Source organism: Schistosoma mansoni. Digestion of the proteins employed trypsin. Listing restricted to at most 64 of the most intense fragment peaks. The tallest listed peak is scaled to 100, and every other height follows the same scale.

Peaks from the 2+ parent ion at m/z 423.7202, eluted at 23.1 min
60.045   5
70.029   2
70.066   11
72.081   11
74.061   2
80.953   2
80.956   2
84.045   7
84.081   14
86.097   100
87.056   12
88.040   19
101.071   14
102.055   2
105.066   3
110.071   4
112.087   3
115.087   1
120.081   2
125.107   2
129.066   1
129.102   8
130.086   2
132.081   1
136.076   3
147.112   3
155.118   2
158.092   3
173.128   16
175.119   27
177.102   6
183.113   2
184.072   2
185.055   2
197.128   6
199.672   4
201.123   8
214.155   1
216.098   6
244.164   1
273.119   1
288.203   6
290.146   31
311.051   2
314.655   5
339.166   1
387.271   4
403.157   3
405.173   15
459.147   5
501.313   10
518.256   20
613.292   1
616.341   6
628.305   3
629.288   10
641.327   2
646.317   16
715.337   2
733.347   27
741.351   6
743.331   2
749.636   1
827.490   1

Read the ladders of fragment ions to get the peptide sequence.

With a charge of 2+, the precursor at m/z 423.7202 amounts to 845.426 Da as a neutral molecule.

With water plus a proton (19.018) as the starting point, the y ladder from the C-terminus reads:
y1 175.119: +156.101 = R
y2 290.146: +115.027 = D
y3 405.173: +115.027 = D
y4 518.256: +113.083 = L/I
y5 646.317: +128.061 = Q
y6 733.347: +87.030 = S
Spacing between the final y ion and MH+: 113.09 = L/I

The matched peptide is LSQLDDR, calculated mass 845.424 Da. The mass differences alone cannot distinguish L from I.

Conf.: 99%
Assigned peaks: {"86.097": "imm. L/I", "290.146": "y2", "733.347": "y6", "175.119": "y1", "518.256": "y4", "88.040": "imm. D", "173.128": "a2", "646.317": "y5", "405.173": "y3", "101.071": "imm. Q", "629.288": "y5-NH3", "201.123": "b2", "84.045": "imm. Q-NH3", "216.098": "internal-SQ", "314.655": "y5-H2O++", "60.045": "imm. S", "628.305": "y5-H2O", "112.087": "imm. R-NH3", "158.092": "y1-NH3", "715.337": "y6-H2O", "183.113": "b2-H2O", "273.119": "y2-NH3"}
Apparently also in the isolation window: NDDNVLR [z=2] - y2 288.203, y3 387.271, b4 459.147, y4 501.313, y5 616.341